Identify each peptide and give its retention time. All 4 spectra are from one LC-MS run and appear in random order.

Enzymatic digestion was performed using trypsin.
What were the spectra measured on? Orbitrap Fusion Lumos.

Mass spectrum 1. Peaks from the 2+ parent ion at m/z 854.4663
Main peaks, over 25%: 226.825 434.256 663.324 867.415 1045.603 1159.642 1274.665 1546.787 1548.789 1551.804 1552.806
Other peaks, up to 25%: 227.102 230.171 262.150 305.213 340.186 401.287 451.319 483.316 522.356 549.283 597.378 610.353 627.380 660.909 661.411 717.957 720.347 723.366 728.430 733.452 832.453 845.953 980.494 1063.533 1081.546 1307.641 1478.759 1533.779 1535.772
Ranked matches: {"(tmtpro)-EN(deam)NGFITPEIIR": 0.95}
Fragment matches: 227.102 internal PE, 305.213 intact tag, 340.186 internal PEI, 401.287 y3, 434.256 b1, 549.283 b2, 610.353 y5-NH3, 627.380 y5, 663.324 b3, 720.347 b4, 728.430 y6, 845.953 precursor-NH3²⁺, 867.415 b5, 980.494 b6, 1045.603 y9, 1063.533 b7-H2O, 1081.546 b7, 1159.642 y10, 1274.665 y11, 1307.641 b9
tR = 73.8 min

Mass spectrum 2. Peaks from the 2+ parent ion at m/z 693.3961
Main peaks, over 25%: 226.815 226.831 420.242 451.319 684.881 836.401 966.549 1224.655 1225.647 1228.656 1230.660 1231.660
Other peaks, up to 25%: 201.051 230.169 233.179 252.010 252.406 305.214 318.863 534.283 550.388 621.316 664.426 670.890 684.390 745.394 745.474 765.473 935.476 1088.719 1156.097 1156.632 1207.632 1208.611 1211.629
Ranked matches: {"(tmtpro)-N(deam)NSTNVK(tmtpro)": 0.99}
Fragment matches: 305.214 intact tag, 420.242 b1, 451.319 y1, 534.283 b2, 550.388 y2, 621.316 b3, 664.426 y3, 684.390 precursor-H2O²⁺, 684.881 precursor-NH3²⁺, 765.473 y4, 836.401 b5, 935.476 b6, 966.549 y6
tR = 35.3 min

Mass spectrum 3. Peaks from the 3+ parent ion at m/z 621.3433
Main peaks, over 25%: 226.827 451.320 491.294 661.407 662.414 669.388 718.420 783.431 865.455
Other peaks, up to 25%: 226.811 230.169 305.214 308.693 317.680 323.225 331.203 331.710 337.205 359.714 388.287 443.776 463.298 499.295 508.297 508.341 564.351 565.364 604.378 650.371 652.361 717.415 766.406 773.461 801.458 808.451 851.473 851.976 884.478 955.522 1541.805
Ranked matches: {"(tmtpro)-WLGGM(ox)LTNW(diox)K(tmtpro)": 0.90}
Fragment matches: 305.214 intact tag, 451.320 y1, 463.298 a1, 491.294 b1, 604.378 b2, 652.361 y2-NH3, 669.388 y2, 718.420 b4, 766.406 y3-NH3, 783.431 y3, 801.458 b5-CH4SO, 865.455 b5, 884.478 y4
tR = 82.0 min

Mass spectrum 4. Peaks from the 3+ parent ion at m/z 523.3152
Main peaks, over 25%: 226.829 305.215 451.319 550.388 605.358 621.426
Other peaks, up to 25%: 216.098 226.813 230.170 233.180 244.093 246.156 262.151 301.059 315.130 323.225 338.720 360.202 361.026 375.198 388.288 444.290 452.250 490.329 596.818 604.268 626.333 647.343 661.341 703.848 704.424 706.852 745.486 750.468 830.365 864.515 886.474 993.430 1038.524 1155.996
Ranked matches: {"GK(tmtpro)DVNEAVK(tmtpro)": 0.99}
Fragment matches: 216.098 internal NE-CO, 244.093 internal NE, 305.215 intact tag, 315.130 internal NEA, 451.319 y1, 490.329 b2, 550.388 y2, 605.358 b3, 621.426 y3, 704.424 b4, 750.468 y4, 864.515 y5
tR = 37.9 min